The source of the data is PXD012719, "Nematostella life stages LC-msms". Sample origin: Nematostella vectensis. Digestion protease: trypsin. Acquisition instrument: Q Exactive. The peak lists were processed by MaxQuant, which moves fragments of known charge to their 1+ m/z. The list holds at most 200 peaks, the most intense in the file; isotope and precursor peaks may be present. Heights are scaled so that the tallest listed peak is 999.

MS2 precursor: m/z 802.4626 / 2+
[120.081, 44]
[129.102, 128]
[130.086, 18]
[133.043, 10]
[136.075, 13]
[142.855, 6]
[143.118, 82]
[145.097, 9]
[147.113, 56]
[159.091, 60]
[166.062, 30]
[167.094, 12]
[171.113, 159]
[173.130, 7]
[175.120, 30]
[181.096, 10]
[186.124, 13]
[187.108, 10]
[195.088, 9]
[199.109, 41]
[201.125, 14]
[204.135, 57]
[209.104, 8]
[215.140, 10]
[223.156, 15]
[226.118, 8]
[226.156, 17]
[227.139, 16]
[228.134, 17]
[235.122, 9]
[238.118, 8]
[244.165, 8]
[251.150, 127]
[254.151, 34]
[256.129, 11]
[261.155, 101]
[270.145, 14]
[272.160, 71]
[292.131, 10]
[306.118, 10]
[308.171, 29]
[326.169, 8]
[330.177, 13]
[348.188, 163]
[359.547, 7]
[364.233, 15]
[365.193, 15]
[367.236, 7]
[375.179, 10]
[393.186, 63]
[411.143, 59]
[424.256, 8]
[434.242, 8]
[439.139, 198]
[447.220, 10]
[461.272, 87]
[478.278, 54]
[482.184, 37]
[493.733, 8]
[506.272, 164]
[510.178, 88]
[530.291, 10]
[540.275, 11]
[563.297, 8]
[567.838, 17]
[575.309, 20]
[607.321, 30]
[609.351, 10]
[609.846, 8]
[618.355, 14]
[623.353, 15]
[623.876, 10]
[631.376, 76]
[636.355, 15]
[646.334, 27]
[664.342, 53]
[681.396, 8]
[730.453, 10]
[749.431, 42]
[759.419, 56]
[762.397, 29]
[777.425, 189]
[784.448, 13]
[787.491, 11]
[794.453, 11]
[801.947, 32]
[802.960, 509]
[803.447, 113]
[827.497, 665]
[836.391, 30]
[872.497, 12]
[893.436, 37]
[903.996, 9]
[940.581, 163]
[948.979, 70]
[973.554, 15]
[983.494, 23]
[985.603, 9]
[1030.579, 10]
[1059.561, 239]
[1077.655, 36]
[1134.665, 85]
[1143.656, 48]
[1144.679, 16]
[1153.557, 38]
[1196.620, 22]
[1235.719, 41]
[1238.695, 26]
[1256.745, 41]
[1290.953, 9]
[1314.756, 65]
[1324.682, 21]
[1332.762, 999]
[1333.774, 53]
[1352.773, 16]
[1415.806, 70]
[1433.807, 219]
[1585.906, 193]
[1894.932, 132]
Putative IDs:
1) GLTPTGHLPVGLLSGGK: 99%
Modified residues: none
Formula: C72H122N20O21
Theoretical neutral mass: 1602.9093 Da
Error: +0.8 ppm
Explained intensity: 64%
Backbone bonds with an ion: 15 of 16
Order not fixed by the main ion series: G1-L2
Interpreted peaks: y1-18 at 129.102; y1-17 at 130.086; a2 at 143.118; y1 at 147.113; internal GH-28 at 167.094; b2 at 171.113; internal LS-28 at 173.130; internal TP-18 at 181.096; y2-18 at 186.124; y2-17 at 187.108; internal GH at 195.088; internal TP at 199.109; internal LS at 201.125; y2 at 204.135; internal LT at 215.140; internal HL-28 at 223.156; internal PTG-18 at 238.118; a3 at 244.165; internal HL at 251.150; b3-18 at 254.151; internal PTG at 256.129; y3 at 261.155; b3 at 272.160; internal GHL at 308.171; y4-18 at 330.177; y4 at 348.188; internal LPVG at 367.236; internal PTGH at 393.186; y5 at 461.272; b10-18^2+ at 478.278; internal PTGHL at 506.272; y12^2+ at 567.838; y13-18^2+ at 609.351; y13^2+ at 618.355; y7 at 631.376; b7-18 at 646.334; b7 at 664.342; y8 at 730.453; a8 at 749.431; b8-18 at 759.419; b8 at 777.425; y9 at 827.497; y10 at 940.581; b10 at 973.554; b11 at 1030.579; y11 at 1077.655; y12 at 1134.665; b12 at 1143.656; y13 at 1235.719; b13 at 1256.745; y14-18 at 1314.756; y14 at 1332.762; y14 13C at 1333.774; y15-18 at 1415.806; y15 at 1433.807